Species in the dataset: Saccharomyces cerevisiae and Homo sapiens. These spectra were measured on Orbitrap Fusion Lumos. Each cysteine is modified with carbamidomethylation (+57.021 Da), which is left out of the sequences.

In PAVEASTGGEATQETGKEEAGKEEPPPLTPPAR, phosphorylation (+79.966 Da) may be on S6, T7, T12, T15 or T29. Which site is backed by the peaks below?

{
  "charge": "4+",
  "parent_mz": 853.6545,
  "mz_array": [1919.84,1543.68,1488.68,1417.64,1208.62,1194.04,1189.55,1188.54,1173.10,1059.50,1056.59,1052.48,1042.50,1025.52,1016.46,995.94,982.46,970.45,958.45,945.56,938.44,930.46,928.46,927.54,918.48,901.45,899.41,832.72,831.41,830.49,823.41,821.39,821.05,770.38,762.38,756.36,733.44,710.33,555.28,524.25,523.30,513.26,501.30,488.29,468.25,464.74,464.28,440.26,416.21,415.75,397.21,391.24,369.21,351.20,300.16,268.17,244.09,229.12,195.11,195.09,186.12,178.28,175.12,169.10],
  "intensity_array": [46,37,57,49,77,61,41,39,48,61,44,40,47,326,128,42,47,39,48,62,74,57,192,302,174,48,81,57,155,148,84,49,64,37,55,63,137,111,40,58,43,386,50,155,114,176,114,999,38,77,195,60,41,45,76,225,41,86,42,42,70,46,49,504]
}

The ion evidence from y9++ at 513.26, y8 at 928.46 and y9 at 1025.52 matches a modified T29 and not a modification on T15. When tested against y9++ at 513.26, y8 at 928.46 and y9 at 1025.52, the placement at T29 holds and the placement at T12 does not. The assignment to T29 agrees with y9++ at 513.26, y8 at 928.46 and y9 at 1025.52, while the assignment to T7 does not. The answer is T29, corresponding to PAVEASTGGEATQETGKEEAGKEEPPPLT(ph)PPAR.

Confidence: 99%
Annotation: y4 at 440.26 | b2 at 169.10 | y9++ at 513.26 | y9 at 1025.52 | y9-H3PO4 at 927.54 | b3 at 268.17 | b4 at 397.21 | y8 at 928.46 | y8++ at 464.74 | y7 at 831.41 | y8-H3PO4 at 830.49 | y7-H3PO4 at 733.44 | b5 at 468.25 | y9-H3PO4++ at 464.28 | int VE at 229.12 | b10 at 899.41 | y8-H3PO4++ at 415.75 | int AVE at 300.16 | int GK at 186.12 | b24++ at 1194.04 | y1 at 175.12 | y19++ at 1042.50 | y10-H3PO4 at 1056.59 | y5-H3PO4 at 523.30 | int PP at 195.11 | int GGE at 244.09 | a4 at 369.21 | b6 at 555.28 | b11 at 970.45 | y7++ at 416.21